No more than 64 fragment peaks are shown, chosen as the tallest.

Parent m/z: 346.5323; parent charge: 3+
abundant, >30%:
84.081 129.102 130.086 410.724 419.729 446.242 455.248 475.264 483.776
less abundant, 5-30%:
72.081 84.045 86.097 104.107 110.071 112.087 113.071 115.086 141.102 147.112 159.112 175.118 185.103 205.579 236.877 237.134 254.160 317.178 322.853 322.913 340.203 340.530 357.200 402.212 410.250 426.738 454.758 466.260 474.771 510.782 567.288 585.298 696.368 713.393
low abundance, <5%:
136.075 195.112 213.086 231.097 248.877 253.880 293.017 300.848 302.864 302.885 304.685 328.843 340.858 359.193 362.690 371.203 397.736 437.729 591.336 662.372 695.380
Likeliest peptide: APRPTRPDK (0.98)
PTMs: none; Chemical formula: C44H76N16O13; Mass error: -2.6 ppm; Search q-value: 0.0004; From protein: Large ribosomal subunit protein eL15 (Rpl15, Q9CZM2); Protein positions: 39-47; Species: Mus musculus; Measured neutral mass: 1036.575 Da
Ion assignments: {"147.112": "y1", "359.193": "y3", "713.393": "y6", "357.200": "y6 2+", "483.776": "y8 2+", "322.853": "y8 3+", "340.203": "b6 2+", "446.242": "b8 2+", "129.102": "y1-H2O", "130.086": "y1-NH3", "695.380": "y6-H2O", "696.368": "y6-NH3", "426.738": "y7-NH3 2+", "474.771": "y8-H2O 2+", "475.264": "y8-NH3 2+", "662.372": "b6-NH3", "437.729": "b8-NH3 2+", "141.102": "a2", "340.530": "parent-H2O 3+", "340.858": "parent-NH3 3+", "567.288": "internal PTRPD", "84.081": "imm(K-NH3)", "112.087": "imm(R-NH3)"}

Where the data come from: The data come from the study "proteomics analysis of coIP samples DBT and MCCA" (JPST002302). The sample was taken from Mus musculus. Sample conditions: genotype: wild type; treatment: anti-MCCA antibody pull-down. The protease here was trypsin. MS/MS on Q Exactive, fragmentation by HCD.